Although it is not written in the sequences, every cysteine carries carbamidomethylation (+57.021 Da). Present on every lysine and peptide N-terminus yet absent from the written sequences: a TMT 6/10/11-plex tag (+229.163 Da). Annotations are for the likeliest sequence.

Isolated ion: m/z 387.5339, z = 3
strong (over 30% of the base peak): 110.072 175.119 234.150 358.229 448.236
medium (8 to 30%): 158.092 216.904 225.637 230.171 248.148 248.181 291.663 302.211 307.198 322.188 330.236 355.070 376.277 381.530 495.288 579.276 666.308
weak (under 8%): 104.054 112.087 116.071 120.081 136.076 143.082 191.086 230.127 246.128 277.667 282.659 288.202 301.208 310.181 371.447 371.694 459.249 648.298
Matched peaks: 110.072 [imm. H]; 358.229 [b1]; 175.119 [y1]; 448.236 [y3]; 666.308 [y5]; 230.171 [intact tag]; 579.276 [y4]; 381.530 [prec-H2O^3]; 248.148 [b2^2]; 291.663 [b3^2]; 330.236 [a1]; 495.288 [b2]; 158.092 [y1-NH3]; 288.202 [y2]; 112.087 [imm. R-NH3]; 104.054 [imm. M]; 282.659 [b3-H2O^2]; 648.298 [y5-H2O]
Candidates, best first:
1. QHSMCIR 99%
Mods: only the fixed ones | Theoretical neutral mass: 1159.5793 Da | Precursor mass error: +0.5 ppm | Explained intensity: 62% | Source protein: Galactocerebrosidase (Galc, G3V6H1) | Neutral mass: 1159.580 Da

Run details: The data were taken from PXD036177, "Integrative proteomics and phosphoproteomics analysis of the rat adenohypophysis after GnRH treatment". Organism: Rattus norvegicus. Sample conditions: material: adenohypophysis; multiplexed conditions: negative control and GnRH (gonadorelin) treated. Digest: trypsin. Instrument and fragmentation method: Q Exactive HF, HCD.